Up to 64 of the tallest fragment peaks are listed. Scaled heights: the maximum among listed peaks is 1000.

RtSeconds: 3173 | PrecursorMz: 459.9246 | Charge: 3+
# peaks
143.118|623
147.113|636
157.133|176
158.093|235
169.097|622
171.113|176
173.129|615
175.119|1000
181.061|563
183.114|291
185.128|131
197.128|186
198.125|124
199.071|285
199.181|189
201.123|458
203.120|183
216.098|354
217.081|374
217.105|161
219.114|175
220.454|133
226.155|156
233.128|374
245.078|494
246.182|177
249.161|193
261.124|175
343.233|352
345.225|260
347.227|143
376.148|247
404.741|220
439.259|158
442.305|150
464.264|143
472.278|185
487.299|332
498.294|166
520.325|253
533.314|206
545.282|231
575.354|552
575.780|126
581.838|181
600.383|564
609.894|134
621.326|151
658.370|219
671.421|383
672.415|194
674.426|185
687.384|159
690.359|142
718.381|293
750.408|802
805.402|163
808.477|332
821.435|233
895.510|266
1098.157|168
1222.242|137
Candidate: SQPAVSHALAQLR - secure, 99%
Elemental formula: C59H100N20O18
Explained intensity: 26%
Cleavages seen: 8 of 12
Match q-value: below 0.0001
Protein: Transcriptional regulator, LysR family (Rmet_5245, Q1LCM2)
Position in protein: 34-46
Neutral mass: 1376.752 Da
Order not fixed by the main ion series: S1-Q2, A4-V5, A10-L12
Peak labels:
y1 +R	175.119
y4 +AQL	487.299
y5 +L	600.383
y6 +A	671.421
y7 +H	808.477
y7++	404.741
y8 +S	895.510
y10++ +AV	533.314
y11++ +P	581.838
b2 +SQ	216.098
y1-NH3	158.093
y8-H2O++	439.259
b2-NH3	199.071

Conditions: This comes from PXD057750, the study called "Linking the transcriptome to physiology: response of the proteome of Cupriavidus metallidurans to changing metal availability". The sample was taken from Cupriavidus metallidurans CH34. Experimental condition: medium: Tris-buffered mineral salt medium with sodium gluconate. Protease used: trypsin. MS instrument: Orbitrap Exploris 480 | fragmentation: HCD.